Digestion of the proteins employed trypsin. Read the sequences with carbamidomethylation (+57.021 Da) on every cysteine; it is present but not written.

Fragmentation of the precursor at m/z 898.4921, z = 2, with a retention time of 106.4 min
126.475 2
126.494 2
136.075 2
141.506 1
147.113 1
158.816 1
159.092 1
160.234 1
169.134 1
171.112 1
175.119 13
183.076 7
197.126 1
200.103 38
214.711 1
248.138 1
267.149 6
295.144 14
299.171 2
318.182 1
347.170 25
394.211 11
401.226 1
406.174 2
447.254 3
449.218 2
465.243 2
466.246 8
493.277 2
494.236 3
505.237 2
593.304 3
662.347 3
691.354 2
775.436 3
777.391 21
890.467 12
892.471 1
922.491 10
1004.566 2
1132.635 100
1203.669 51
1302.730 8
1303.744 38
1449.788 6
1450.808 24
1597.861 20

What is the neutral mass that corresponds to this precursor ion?
Neutral mass = 2 × (m/z − 1.00728) = 1794.970 Da.

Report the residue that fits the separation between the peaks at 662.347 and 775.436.
The spacing comes out at 113.089. That corresponds to leucine or isoleucine (L/I), residue mass 113.084.

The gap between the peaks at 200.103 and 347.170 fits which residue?
Taking the difference yields 147.067, in agreement with phenylalanine (F), residue mass 147.068.

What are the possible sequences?
- AQFFVAPLFLASTLDR | 99%

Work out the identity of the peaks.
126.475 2 ?
126.494 2 ?
136.075 2 ?
141.506 1 ?
147.113 1 ?
158.816 1 ?
159.092 1 ?
160.234 1 ?
169.134 1 ?
171.112 1 int VA
175.119 13 y1
183.076 7 b2-NH3
197.126 1 ?
200.103 38 b2
214.711 1 ?
248.138 1 ?
267.149 6 int FF-CO
295.144 14 int FF
299.171 2 ?
318.182 1 int FVA
347.170 25 b3
394.211 11 int FFV
401.226 1 ?
406.174 2 ?
447.254 3 ?
449.218 2 ?
465.243 2 ?
466.246 8 a4
493.277 2 ?
494.236 3 b4
505.237 2 ?
593.304 3 b5
662.347 3 y6
691.354 2 ?
775.436 3 y7
777.391 21 ?
890.467 12 ?
892.471 1 ?
922.491 10 y8
1004.566 2 ?
1132.635 100 y10
1203.669 51 y11
1302.730 8 y12
1303.744 38 ?
1449.788 6 y13
1450.808 24 ?
1597.861 20 ?

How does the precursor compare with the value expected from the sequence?
We calculate m/z 898.4907, so the error is +1.6 ppm.

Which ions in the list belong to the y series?
y1, y6, y7, y8, y10, y11, y12 and y13.

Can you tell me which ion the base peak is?
The peak at m/z 1132.635 is the ion y10, which here means the last 10 residues (PLFLASTLDR), charge 1+.

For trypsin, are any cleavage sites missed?
Count: 0.